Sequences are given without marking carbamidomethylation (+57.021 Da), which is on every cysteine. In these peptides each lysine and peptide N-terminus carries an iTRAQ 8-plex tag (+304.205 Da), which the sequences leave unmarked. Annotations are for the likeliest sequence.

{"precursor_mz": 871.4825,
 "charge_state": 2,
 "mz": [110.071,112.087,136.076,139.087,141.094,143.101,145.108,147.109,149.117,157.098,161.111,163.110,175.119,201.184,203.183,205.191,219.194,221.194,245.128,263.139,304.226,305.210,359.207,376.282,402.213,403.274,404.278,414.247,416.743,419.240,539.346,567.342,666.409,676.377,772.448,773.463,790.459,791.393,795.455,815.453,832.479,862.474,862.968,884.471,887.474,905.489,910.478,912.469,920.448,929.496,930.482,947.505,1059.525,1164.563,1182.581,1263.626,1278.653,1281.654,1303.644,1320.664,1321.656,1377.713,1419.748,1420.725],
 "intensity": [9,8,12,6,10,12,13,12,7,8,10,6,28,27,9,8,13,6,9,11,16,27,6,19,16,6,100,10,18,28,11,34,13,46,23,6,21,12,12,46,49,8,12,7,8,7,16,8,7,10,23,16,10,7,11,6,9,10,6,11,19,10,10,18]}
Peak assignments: 175.119 y1 +R; 419.240 y3 +PF; 832.479 y7; 416.743 y7²⁺; 947.505 y8 +D; 404.278 b1 +V; 567.342 b2 +Y; 666.409 b3 +V; 795.455 b4 +E; 910.478 b5 +D; 402.213 y3-NH3; 815.453 y7-NH3; 929.496 y8-H2O; 930.482 y8-NH3; 1059.525 y9-NH3; 1320.664 y11-H2O; 1321.656 y11-NH3; 376.282 a1; 539.346 a2; 862.474 prec-H2O²⁺; 862.968 prec-NH3²⁺; 245.128 int(PF); 263.139 int(YV); 414.247 int(GSLR); 112.087 imm R-NH3; 136.076 imm Y; 305.210 intact tag
Peptide call: VYVEDGSLRPFR (99%)
PTMs: only the fixed ones | Calculated mass: 1740.9466 Da | Error: +2.2 ppm | Matched intensity: 58% | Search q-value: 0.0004 | Observed mass: 1740.950 Da

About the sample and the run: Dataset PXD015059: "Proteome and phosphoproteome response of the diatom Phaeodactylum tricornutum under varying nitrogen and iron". Sample species: Phaeodactylum tricornutum. The sample: material: cells. Protein cleavage by trypsin. Analysis was carried out on LTQ Orbitrap Velos.